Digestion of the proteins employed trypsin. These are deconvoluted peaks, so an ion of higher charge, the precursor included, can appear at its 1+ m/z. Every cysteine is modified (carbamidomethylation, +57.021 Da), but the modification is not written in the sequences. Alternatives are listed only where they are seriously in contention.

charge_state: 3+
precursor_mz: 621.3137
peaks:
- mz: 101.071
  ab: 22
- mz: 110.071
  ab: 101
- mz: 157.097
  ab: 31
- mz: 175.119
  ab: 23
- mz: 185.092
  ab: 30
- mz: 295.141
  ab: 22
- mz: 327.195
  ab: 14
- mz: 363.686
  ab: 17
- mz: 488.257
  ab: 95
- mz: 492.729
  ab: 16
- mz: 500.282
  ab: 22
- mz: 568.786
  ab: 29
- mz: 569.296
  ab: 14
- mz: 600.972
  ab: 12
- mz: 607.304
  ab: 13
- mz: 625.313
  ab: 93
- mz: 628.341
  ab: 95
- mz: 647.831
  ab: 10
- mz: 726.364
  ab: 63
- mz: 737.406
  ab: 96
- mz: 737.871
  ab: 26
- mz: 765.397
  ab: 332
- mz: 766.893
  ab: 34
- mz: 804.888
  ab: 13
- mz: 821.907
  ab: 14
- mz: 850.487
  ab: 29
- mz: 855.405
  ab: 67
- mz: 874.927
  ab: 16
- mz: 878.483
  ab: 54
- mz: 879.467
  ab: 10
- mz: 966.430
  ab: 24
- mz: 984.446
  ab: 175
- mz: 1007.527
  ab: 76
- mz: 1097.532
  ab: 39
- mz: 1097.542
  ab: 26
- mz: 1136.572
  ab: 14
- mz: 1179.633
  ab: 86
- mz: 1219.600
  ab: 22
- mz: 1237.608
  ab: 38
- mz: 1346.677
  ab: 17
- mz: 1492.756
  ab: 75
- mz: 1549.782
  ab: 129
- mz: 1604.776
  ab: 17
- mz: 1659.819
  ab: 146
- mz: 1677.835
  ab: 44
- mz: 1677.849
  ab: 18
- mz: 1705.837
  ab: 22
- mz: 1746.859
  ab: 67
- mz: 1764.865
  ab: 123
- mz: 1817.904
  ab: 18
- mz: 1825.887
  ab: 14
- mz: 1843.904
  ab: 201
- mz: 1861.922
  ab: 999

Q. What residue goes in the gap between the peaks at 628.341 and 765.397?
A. The gap comes to 137.056. The residue that fits is histidine (H), residue mass 137.059.

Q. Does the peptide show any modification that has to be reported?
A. No, nothing to report.

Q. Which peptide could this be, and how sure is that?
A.
1) TRIEQHIEETHGQQR (near certain)

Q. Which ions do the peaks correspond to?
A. 1861.92: precursor, 765.40: b6, 984.45: y8, 110.07: immonium H, 737.41: a6, 488.26: y4, 628.34: b5, 625.31: y5, 1007.53: b8, 855.41: y7, 726.36: y6, 878.48: b7, 1097.53: y9, 1237.61: b10, 850.49: a7, 568.79: b9^2+, 966.43: y8-H2O, 175.12: y1, 500.28: b4, 101.07: immonium Q, 1219.60: b10-H2O, 363.69: y6^2+, 1604.78: y13, 492.73: y8^2+, 1136.57: b9

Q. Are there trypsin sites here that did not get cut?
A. 1 left uncut: after R2.

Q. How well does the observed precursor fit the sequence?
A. That is an error of +0.1 ppm, since the calculated m/z is 621.3136.

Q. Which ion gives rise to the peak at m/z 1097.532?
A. Peak m/z 1097.532 -> y9: the last 9 residues (IEETHGQQR), charge 1+.

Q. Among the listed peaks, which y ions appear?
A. y1, y4, y5, y6, y7, y8, y9 and y13.